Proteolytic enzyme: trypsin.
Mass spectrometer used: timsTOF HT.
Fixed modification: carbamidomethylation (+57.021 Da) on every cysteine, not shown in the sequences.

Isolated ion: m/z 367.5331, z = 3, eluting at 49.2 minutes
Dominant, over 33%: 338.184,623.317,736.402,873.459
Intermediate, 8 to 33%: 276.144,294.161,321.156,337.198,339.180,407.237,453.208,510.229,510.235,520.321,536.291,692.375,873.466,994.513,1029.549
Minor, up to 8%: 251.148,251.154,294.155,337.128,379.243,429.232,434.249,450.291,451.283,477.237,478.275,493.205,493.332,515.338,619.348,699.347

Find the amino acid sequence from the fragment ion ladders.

Precursor neutral mass is 1099.577 Da (m/z 367.5331, charge state 3+).

y series, read from the C-terminus, starting from water plus a proton (19.018):
y2 338.184: +319.166 = a gap, perhaps R + Y
y3 453.208: +115.024 = D
y4 510.229: +57.021 = G
y5 623.317: +113.088 = L/I
y6 736.402: +113.085 = L/I
y7 873.459: +137.057 = H
y? 1029.549: +156.090 = a gap, perhaps R, or G + V
MH+ - last y ion: 71.04 = A

Result: A{156.090}HLLGD{319.166}, incomplete where a mass is shown. Mass does not tell L from I, so L stands for either.

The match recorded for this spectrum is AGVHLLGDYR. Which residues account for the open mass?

The gap of 156.090 is GV, calculated 156.090.
The gap of 319.166 is YR, calculated 319.164.
Calculated mass 1099.577 Da; observed 1099.577 Da.

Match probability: 0.99
Fragment ions: 251.148 -> internal-HL | 294.155 -> internal-GVH | 321.156 -> y2-NH3 | 338.184 -> y2 | 407.237 -> internal-GVHL | 453.208 -> y3 | 478.275 -> b5 | 493.205 -> y4-NH3 | 510.229 -> y4 | 623.317 -> y5 | 736.402 -> y6 | 873.459 -> y7 | 1029.549 -> y9